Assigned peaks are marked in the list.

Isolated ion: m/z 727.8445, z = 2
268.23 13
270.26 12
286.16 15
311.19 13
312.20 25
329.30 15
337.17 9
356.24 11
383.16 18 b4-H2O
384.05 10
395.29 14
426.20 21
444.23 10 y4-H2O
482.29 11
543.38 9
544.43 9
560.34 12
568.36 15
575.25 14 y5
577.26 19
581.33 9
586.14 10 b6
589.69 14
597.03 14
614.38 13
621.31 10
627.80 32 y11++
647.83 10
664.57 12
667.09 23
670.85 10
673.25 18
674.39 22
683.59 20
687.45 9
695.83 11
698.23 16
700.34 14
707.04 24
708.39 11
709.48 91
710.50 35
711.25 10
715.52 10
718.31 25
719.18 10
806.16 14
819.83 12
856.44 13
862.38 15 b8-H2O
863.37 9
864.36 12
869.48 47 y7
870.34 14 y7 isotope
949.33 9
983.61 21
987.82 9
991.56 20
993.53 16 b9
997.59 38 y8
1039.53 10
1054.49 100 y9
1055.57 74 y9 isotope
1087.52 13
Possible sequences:
- EATVGQFM(+15.99)IEADK (very strong)
Modifications: oxidation on M8; Chemical formula: C62H99N15O23S; Precursor mass error: -1.0 ppm; Bonds covered: 6 of 12; Measured neutral mass: 1453.674 Da; Residues whose order the peaks leave open: E1-A2, T3-V4, F7-M8, E10-K13

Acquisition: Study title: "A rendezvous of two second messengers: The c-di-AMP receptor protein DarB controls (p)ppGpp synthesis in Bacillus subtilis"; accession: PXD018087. Species of origin: Bacillus subtilis subsp. subtilis str. 168. Experimental condition: strain: 168; material: affinity pull-down eluate; extract: SDS-PAGE gel band, in-gel trypsin digest. Proteins were digested with trypsin. The data were collected using CID fragmentation. Low-resolution MS/MS; allow 0.5 m/z on fragment masses.